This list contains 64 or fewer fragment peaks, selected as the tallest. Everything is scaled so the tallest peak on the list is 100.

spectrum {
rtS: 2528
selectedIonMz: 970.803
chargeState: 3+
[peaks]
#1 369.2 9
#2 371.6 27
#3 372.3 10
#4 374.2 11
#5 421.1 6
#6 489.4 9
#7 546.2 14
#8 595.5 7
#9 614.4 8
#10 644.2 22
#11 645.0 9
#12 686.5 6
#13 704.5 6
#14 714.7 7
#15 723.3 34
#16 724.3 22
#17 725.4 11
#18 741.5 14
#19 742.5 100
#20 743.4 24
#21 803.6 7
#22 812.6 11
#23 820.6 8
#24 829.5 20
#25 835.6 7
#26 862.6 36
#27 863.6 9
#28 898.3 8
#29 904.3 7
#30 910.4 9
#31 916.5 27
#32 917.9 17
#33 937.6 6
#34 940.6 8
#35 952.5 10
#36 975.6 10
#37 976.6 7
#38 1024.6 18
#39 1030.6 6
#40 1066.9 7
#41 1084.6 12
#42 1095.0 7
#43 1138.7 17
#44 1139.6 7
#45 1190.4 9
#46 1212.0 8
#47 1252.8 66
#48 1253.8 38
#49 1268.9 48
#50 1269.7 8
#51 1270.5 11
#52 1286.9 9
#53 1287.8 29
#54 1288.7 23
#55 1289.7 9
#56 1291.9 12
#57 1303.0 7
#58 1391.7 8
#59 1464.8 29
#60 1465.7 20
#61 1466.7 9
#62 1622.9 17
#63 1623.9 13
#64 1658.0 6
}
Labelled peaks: 489.4 (y4), 742.5 (y6 +PR), 1287.8 (y11), 723.3 (y13^2 +GT), 1658.0 (y15 +PD), 829.5 (y15^2), 1024.6 (y18^2 +IYN), 937.6 (y24^3), 862.6 (b7), 975.6 (b8 +I), 1138.7 (b9 +Y), 1252.8 (b10 +N), 1464.8 (b12 +PD), 1622.9 (b14 +GT), 1084.6 (b19^2), 1268.9 (b22^2 +PRN[Deamidated]), 714.7 (y13-18^2), 820.6 (y15-18^2), 743.4 (y6 iso1), 863.6 (b7 iso1), 976.6 (b8 iso1), 1139.6 (b9 iso1), 1253.8 (b10 iso1), 1288.7 (y11 iso1), 1465.7 (b12 iso1), 1623.9 (b14 iso1)
Ranked matches:
1. VARFIC[Carbamidomethyl]DIYNPDGTPFEGDPRN[Deamidated]NLK selected as M+1 (prob. 90%)
Mods: carbamidomethylation on C6 and deamidation on N22
Calculated monoisotopic mass: 2908.3814 Da
Cleavages seen: 10 of 24
Source protein: Glutamine synthetase (glnA, P12425)
Location: 89-113
Organism: Bacillus subtilis

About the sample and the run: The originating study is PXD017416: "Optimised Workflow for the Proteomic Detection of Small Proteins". In terms of species, the sample is from Bacillus subtilis subsp. subtilis str. 168. Conditions of this sample: strain: 168 trp+; material: cells (intracellular proteins); extract: Lys-C digest; method: LTQ Orbitrap Elite, CID. Ion dissociation was performed by CID. Fragment m/z values are accurate only to about 0.5.